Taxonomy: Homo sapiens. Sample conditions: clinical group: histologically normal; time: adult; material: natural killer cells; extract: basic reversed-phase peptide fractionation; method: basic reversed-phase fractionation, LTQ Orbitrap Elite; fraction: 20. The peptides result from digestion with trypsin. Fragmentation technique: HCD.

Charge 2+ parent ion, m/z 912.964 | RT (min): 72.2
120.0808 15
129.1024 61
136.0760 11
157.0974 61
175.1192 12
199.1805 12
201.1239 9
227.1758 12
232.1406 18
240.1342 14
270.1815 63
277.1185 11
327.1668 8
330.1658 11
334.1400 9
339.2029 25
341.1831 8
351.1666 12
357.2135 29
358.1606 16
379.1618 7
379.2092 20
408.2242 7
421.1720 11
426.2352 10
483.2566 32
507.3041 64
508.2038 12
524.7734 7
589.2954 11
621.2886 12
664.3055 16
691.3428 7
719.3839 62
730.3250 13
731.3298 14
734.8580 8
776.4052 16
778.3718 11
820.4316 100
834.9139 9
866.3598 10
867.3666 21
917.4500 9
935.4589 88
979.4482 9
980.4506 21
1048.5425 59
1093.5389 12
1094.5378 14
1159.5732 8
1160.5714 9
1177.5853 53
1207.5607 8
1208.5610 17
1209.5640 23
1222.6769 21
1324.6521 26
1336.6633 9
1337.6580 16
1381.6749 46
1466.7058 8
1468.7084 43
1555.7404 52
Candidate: (carb)-LLSSGFEIDTPDKFGR
Estimated probability: 99%
Modifications: carbamylation on the N-terminus | Formula: C81H125N21O27 | Share of listed intensity explained: 76% | Cleavages seen: 14 of 15 | From protein: Serine/threonine-protein phosphatase 6 regulatory ankyrin repeat subunit B (ANKRD44, Q8N8A2) | Residues: 391-406 | Taxon: Homo sapiens
Annotated peaks:
820.4316 y7
935.4589 y8
507.3041 y4
270.1815 b2
719.3839 y6
129.1024 a1
157.0974 b1
1048.5425 y9
1177.5853 y10
1555.7404 y14
1381.6749 y12
1468.7084 y13
483.2566 b5-H2O
357.2135 b3
1324.6521 y11
339.2029 b3-H2O
379.2092 y3
232.1406 y2
358.1606 int(EID)
120.0808 immonium F
175.1192 y1
778.3718 y14^2
330.1658 int(IDT)
589.2954 y10^2
277.1185 int(FE)
421.1720 int(SGFE)
426.2352 b4-H2O
334.1400 int(GFE)
917.4500 y8-H2O
1160.5714 y10-H2O+i
834.9139 y15^2
201.1239 int(LS)
734.8580 y13^2
341.1831 int(PDK)
1159.5732 y10-H2O
379.1618 int(SSGF)
691.3428 y12^2
524.7734 y9^2